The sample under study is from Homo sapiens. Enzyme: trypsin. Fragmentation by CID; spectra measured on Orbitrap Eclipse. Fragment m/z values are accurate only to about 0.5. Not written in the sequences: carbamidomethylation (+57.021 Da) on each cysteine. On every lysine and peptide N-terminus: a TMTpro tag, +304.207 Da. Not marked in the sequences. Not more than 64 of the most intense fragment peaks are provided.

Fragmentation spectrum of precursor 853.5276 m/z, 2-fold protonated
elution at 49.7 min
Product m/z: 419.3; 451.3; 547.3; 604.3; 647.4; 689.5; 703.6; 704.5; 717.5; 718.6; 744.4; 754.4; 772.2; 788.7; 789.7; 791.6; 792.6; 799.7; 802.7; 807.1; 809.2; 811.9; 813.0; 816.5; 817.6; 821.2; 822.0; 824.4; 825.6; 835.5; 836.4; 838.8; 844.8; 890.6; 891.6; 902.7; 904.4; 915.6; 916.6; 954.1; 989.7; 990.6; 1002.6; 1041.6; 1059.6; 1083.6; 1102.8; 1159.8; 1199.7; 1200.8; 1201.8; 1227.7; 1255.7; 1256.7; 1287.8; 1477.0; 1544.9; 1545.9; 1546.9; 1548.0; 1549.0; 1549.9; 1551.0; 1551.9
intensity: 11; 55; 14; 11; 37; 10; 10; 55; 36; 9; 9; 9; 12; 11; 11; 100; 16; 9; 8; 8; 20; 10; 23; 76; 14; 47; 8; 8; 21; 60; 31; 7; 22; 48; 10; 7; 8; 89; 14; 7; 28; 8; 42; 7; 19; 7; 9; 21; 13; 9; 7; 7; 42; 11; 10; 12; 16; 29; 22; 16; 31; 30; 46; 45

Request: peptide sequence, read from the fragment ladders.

The precursor has m/z 853.5276 and charge 2+, which gives a neutral mass of 1705.041 Da.

For the y series, read from the C-terminus and start from water plus a proton (19.018):
y1 451.3: +432.3 = K(+304.21)
y3 647.4: +196.1 = possibly P + V
y4 704.5: +57.1 = G
y5 791.6: +87.1 = S
y6 890.6: +99.0 = V
y7 989.7: +99.1 = V
y8 1102.8: +113.1 = L/I
y9 1159.8: +57.0 = G
y10 1287.8: +128.0 = Q
Gap between the last y ion and the whole peptide (MH+): 418.2 = N with the terminal +304.21

b series, read from the N-terminus, starting from a proton (1.007):
b1 419.3: +418.3 = N with the terminal +304.21
b2 547.3: +128.0 = Q
b3 604.3: +57.0 = G
b4 717.5: +113.2 = L/I
b5 816.5: +99.0 = V
b6 915.6: +99.1 = V
b7 1002.6: +87.0 = S
b8 1059.6: +57.0 = G
b10 1255.7: +196.1 = possibly P + V
Last b ion to whole peptide (MH+, less water): 432.3 = K(+304.21)

These singly charged ions give only part of the sequence: NQGLVVSG(196.1 Da)K. L is written for L/I.

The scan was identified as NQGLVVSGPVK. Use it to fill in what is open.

The gap of 196.1 is PV, calculated 196.121.
Calculated mass 1705.038 Da; observed 1705.041 Da.

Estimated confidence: almost certain, 99%
Fragment annotation: 791.6 y5, 915.6 b6, 816.5 b5, 704.5 y4, 451.3 y1, 890.6 y6, 1255.7 b10, 1002.6 b7, 647.4 y3, 717.5 b4, 989.7 y7, 844.8 prec-H2O^2, 1159.8 y9, 1059.6 b8, 792.6 y5 isotope, 547.3 b2, 817.6 b5 isotope, 916.6 b6 isotope, 604.3 b3, 1256.7 b10 isotope, 419.3 b1, 689.5 a4, 1287.8 y10, 891.6 y6 isotope, 1102.8 y8, 718.6 b4 isotope, 990.6 y7 isotope, 1227.7 a10, 1041.6 b8-H2O